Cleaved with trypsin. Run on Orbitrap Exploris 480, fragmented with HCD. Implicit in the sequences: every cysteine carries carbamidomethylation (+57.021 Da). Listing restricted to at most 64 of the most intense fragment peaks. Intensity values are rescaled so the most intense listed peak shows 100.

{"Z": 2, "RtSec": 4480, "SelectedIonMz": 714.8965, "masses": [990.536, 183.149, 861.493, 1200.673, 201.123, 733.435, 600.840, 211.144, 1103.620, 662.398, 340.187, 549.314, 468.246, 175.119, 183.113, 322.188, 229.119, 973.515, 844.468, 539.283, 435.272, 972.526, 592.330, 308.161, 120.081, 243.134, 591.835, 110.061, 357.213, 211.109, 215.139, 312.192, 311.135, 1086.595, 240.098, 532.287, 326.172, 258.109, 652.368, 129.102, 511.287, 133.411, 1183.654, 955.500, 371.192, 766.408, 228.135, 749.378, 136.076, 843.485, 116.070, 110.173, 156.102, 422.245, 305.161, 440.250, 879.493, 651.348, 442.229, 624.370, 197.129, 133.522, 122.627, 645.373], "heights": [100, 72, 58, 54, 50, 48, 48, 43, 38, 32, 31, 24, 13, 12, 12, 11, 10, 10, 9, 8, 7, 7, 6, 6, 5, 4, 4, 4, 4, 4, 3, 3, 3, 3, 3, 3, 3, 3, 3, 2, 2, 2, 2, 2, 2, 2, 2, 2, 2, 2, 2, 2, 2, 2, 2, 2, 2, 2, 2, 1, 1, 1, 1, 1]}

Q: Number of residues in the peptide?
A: 12 residues in total.

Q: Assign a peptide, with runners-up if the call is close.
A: EVPLEQALNLFR (prob. 0.99)

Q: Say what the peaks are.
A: 990.536 (y8+), 183.149 (internal PL-CO), 861.493 (y7+), 1200.673 (y10+), 201.123 (a2+), 733.435 (y6+), 600.840 (y10++), 211.144 (internal PL), 1103.620 (y9+), 662.398 (y5+), 340.187 (internal PLE), 549.314 (y4+), 468.246 (internal PLEQ), 175.119 (y1+), 322.188 (y2+), 229.119 (b2+), 973.515 (y8-NH3+), 844.468 (y7-NH3+), 539.283 (internal PLEQA), 435.272 (y3+), 972.526 (y8-H2O+), 592.330 (y10-NH3++), 308.161 (b3-H2O+), 120.081 (immonium F), 243.134 (internal LE), 591.835 (y10-H2O++), 211.109 (b2-H2O+), 215.139 (internal LE-CO), 1086.595 (y9-NH3+), 240.098 (internal EQ-H2O), 532.287 (y4-NH3+), 326.172 (b3+), 258.109 (internal EQ), 652.368 (internal PLEQAL), 1183.654 (y10-NH3+), 371.192 (internal LEQ), 228.135 (internal LN), 749.378 (b7-H2O+), 305.161 (y2-NH3+), 442.229 (internal LEQA), 197.129 (internal VP), 645.373 (y5-NH3+)

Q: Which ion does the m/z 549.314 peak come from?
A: The identity of the m/z 549.314 peak is y4+: the last 4 residues (NLFR), charge 1+.

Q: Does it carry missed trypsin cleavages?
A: None were missed.